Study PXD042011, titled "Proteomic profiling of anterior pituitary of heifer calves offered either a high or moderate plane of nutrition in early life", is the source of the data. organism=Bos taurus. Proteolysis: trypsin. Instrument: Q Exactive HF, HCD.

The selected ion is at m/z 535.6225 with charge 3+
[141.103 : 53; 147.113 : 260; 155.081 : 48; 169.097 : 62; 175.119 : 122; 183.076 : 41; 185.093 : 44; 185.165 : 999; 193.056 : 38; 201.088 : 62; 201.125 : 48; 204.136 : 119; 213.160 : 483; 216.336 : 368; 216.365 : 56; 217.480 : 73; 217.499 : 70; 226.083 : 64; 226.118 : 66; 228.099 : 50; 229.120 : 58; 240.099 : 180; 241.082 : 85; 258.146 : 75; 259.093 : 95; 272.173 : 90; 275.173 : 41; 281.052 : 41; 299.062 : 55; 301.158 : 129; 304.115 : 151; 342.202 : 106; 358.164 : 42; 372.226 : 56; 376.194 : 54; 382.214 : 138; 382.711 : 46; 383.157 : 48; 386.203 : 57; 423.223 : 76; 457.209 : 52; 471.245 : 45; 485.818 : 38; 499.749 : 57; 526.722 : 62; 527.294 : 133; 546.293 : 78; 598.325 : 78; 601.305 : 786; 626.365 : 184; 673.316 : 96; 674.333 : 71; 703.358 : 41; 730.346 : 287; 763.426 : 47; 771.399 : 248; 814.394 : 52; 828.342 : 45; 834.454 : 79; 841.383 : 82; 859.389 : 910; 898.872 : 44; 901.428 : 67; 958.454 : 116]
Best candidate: RLQVEHAPQSSPGAK 98%
PTMs: none; Monoisotopic mass: 1603.8431 Da; Mass error: +1.6 ppm; Share of listed intensity explained: 16%; Bonds covered: 7 of 14; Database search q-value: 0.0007
Ions assigned:
147.113,y1
275.173,y3
372.226,y4
546.293,y6
771.399,y8
386.203,y8 2+
626.365,b5
763.426,b6
382.214,b6 2+
834.454,b7
201.125,y2-NH3
258.146,y3-NH3
Likely interfering peptide: IVEEPQSNR [z=2] - y1 175.119, b2 213.160, b3 342.202, y3 376.194, b4 471.245, y5 601.305, y6 730.346, y7 859.389